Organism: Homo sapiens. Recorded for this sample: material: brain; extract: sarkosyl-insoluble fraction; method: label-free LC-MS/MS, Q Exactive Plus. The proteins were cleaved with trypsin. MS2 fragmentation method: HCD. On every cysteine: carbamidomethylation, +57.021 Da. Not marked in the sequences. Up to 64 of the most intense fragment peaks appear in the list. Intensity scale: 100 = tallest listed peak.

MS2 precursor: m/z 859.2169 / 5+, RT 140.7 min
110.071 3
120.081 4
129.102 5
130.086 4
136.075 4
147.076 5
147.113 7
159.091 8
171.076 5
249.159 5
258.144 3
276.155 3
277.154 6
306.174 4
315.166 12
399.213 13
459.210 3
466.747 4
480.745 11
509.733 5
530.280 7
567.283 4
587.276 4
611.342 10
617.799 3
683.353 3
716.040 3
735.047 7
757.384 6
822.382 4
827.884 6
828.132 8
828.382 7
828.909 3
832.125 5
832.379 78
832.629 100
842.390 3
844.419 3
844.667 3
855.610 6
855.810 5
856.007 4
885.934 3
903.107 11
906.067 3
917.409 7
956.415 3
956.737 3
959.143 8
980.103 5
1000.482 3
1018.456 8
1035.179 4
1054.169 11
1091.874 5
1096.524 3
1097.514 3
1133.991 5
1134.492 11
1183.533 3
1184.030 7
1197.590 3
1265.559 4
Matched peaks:
| m/z | ion |
|---|---|
| 147.113 | y1 +K |
| 587.276 | y5 |
| 757.384 | y7 +GL |
| 917.409 | y8 +C |
| 459.210 | y8++ |
| 1018.456 | y9 +T |
| 509.733 | y9++ |
| 885.934 | b16++ |
| 903.107 | b24+++ |
| 959.143 | b26+++ +PA |
| 1035.179 | b28+++ +LD |
| 1054.169 | b29+++ +G |
| 1091.874 | b30+++ +L |
| 129.102 | y1-H2O |
| 130.086 | y1-NH3 |
| 855.610 | p-NH3^5 |
| 110.071 | imm H |
| 136.075 | imm Y |
| 855.810 | p-NH3^5 M+1 |
| 856.007 | p-NH3^5 M+2 |
Proposed sequence: LSPYPSSPMRRPQSADAYMTRSLNPALDGLTCGLTSHDK via the M+1 peak 50%; or LSPYPSSPMRRPQSADAYMTRSLN(deam)PALDGLTCGLTSHDK 15%; or LSPYPSSPMR(cit)RPQSADAYMTRSLNPALDGLTCGLTSHDK 10%; or LSPYPSSPMRR(cit)PQSADAYMTRSLNPALDGLTCGLTSHDK 10%
Precursor neutral mass: 4291.048 Da (M+1 peak)